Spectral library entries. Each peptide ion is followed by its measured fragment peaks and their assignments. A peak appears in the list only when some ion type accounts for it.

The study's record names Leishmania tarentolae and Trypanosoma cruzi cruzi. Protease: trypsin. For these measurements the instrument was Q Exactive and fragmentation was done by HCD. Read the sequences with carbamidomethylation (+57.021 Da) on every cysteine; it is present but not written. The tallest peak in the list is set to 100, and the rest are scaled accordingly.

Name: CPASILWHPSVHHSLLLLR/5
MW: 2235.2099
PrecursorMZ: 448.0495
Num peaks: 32
158.093 13 y1-NH3
159.092 31 Imm-W
175.119 60 y1
225.098 7 int HS
230.096 7 a2
235.119 13 int HP
238.119 12 int PAS-H2O
256.129 8 int PAS
258.091 16 b2
271.176 14 y2-NH3
275.125 8 int HH
288.203 100 y2
296.150 7 int WH-CO
324.145 49 int WH
329.128 44 b3
388.164 7 a4
398.149 46 b4-H2O
401.288 99 y3
416.160 55 b4
421.220 10 int HPSV
437.230 22 int LWH
501.248 8 a5
511.232 23 b5-H2O
514.371 28 y4
529.244 17 b5
558.275 9 int PSVHH
627.454 12 y5
636.382 27 y11^2+
645.312 12 int PSVHHS
714.489 42 y6
851.547 21 y7
988.605 5 y8
Match confidence: firm

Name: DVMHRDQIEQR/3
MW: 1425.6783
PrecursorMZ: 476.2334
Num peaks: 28
101.072 2 Imm-Q
104.053 13 Imm-M
110.072 12 Imm-H
112.087 4 Imm-R-NH3
157.109 4 y1-H2O
158.093 2 y1-NH3
175.119 11 y1
187.108 100 a2
215.103 18 b2
286.151 3 y2-NH3
303.178 22 y2
361.187 4 y8^3+
377.668 1 b6^2+
404.869 6 y9^3+
409.196 2 int HRD
432.221 8 y3
437.892 2 y10^3+
441.699 3 b7^2+
472.750 8 y7^2+
532.765 4 y8-NH3^2+
540.235 4 int MHRD
541.280 34 y8^2+
545.304 4 y4
598.289 4 y9-NH3^2+
606.800 53 y9^2+
656.341 3 y10^2+
673.363 5 y5
788.394 4 y6
Match confidence: firm

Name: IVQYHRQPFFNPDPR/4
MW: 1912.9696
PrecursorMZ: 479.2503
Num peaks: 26
136.076 5 Imm-Y
158.093 2 y1-NH3
175.119 18 y1
185.091 2 int PD-CO
185.165 15 a2
213.087 7 int PD
213.160 5 b2
217.134 2 int PF-CO
228.134 3 int VQ
242.629 7 y4^2+
245.128 2 int PF
254.161 2 y2-H2O
255.145 6 y2-NH3
262.118 2 int FN
272.172 100 y2
341.221 3 b3
463.255 5 b7^2+
474.747 2 prec-H2O^4+
484.252 6 y4
506.240 2 int PFFN
511.783 2 b8^2+
585.315 6 b9^2+
658.851 2 b10^2+
715.873 3 b11^2+
797.445 2 b6
925.502 3 b7
Match confidence: firm

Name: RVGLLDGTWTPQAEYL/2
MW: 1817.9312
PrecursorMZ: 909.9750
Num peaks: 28
132.102 13 y1
136.076 97 Imm-Y
159.091 20 Imm-W
173.092 7 int AE-CO
198.124 8 int PQ-CO
200.102 5 int QA
201.087 10 int AE
226.119 63 int PQ
295.165 47 y2
297.155 39 int PQA
398.205 11 int TPQA
426.198 61 int PQAE
539.367 5 b5
589.261 19 int PQAEY
654.389 26 b6
702.352 4 y6-H2O
720.355 33 y6
812.461 10 b8
970.552 9 a9
998.547 25 b9
1071.592 23 a10
1081.582 19 b10-H2O
1082.568 7 b10-NH3
1099.588 100 b10
1324.703 18 b12
1395.736 11 b13
1496.783 7 a14
1524.789 28 b14
Match confidence: firm